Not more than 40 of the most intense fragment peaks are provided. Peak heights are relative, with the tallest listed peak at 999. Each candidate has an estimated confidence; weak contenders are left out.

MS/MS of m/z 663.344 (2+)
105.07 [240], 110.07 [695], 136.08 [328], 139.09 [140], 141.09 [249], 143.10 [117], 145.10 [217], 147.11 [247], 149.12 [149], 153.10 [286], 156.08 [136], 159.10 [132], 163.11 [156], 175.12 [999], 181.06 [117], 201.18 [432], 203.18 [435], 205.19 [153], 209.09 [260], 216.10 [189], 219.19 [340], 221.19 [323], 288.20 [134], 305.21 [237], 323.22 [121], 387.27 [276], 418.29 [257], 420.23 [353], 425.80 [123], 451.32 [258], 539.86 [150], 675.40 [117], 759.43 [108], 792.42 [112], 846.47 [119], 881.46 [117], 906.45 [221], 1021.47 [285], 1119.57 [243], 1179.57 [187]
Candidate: [+304.2054]-DQLMMVER
Conf.: tentative, 40%
Assignments:
m/z 175.12: y1
m/z 420.23: b1
m/z 906.45: y7
m/z 792.42: b4

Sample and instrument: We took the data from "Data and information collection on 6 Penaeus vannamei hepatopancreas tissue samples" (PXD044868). The sample analysed here came from Penaeus vannamei. Sample conditions: material: hepatopancreas; treatment: white spot syndrome virus infection; time: 12 h post infection. The protein sample was treated with trypsin for digestion. The measurements were made on Q Exactive HF.